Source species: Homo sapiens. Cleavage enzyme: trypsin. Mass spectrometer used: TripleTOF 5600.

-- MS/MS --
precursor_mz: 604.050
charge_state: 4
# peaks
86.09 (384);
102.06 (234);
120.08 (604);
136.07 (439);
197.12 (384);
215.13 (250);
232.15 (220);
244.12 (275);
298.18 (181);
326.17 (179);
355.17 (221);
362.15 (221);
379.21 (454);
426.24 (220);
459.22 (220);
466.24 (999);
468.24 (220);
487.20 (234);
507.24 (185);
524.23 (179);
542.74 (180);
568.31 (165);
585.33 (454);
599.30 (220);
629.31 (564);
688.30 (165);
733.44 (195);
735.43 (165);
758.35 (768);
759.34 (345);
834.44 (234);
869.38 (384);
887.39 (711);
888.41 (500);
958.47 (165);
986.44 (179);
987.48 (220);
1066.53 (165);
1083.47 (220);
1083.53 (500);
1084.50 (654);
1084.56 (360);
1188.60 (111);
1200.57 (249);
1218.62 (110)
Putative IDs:
1. SGVEVLFNELEIPVEEYSFGR: 90%
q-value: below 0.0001 | Residues whose order the peaks leave open: S1-V3, E4-L6, F7-I12, F19-R21
Fragment ions: imm L/I = 86.09; imm E = 102.06; imm F = 120.08; b3 = 244.12; b4-18 = 355.17; y3 = 379.21; y4 = 466.24; b6 = 585.33; y5 = 629.31; y6 = 758.35; y7-18 = 869.38; y7 = 887.39; b9-17 = 958.47; y8 = 986.44; y9 = 1083.53; b11-17 = 1200.57